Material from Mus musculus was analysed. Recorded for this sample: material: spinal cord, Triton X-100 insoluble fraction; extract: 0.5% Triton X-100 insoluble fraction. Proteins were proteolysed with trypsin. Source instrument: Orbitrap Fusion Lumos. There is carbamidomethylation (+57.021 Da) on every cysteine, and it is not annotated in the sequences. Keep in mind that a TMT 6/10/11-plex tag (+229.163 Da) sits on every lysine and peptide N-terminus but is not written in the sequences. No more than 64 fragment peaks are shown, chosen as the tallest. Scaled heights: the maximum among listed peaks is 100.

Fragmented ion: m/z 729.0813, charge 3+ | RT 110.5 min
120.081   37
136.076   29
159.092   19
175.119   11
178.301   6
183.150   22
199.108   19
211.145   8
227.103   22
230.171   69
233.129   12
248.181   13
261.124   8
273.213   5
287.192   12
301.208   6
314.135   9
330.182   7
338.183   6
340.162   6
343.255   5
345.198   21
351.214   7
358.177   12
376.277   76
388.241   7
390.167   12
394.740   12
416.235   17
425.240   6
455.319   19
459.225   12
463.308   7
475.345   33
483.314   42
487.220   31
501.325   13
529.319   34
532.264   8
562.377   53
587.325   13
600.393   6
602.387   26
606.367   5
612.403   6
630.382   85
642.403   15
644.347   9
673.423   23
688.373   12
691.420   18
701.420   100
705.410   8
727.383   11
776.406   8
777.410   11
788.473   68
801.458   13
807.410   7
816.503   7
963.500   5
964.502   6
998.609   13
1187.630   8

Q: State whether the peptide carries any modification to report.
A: No, there is none to report.

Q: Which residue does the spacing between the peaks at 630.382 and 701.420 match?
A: The residue matching the gap of 71.038 is alanine (A), residue mass 71.037.

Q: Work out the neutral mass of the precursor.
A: The neutral mass is 2184.222 Da, from (m/z − 1.00728) × 3.

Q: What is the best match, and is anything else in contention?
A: GPVFAPPYEPLPESVK
Estimated probability: 99%

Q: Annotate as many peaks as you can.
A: Imm-F = 120.081, Imm-Y = 136.076, internal-PL-CO = 183.150, internal-EP-CO = 199.108, internal-PL = 211.145, internal-EP = 227.103, tag ion = 230.171, internal-PY-CO = 233.129, internal-PY = 261.124, b1 = 287.192, internal-PES = 314.135, internal-PPY = 358.177, y1 = 376.277, internal-PYE = 390.167, y5++ = 394.740, a3 = 455.319, y2 = 475.345, b3 = 483.314, internal-PPYE = 487.220, y3 = 562.377, a4 = 602.387, b4 = 630.382, a5 = 673.423, y4 = 691.420, b5 = 701.420, y5 = 788.473, y7 = 998.609, b9 = 1187.630
Probable co-eluting peptide: LEDTLWAGLTDQHVK, charge 3, m/z 728.74; its peaks: b3 = 587.325, y3 = 612.403, b4 = 688.373, b5 = 801.458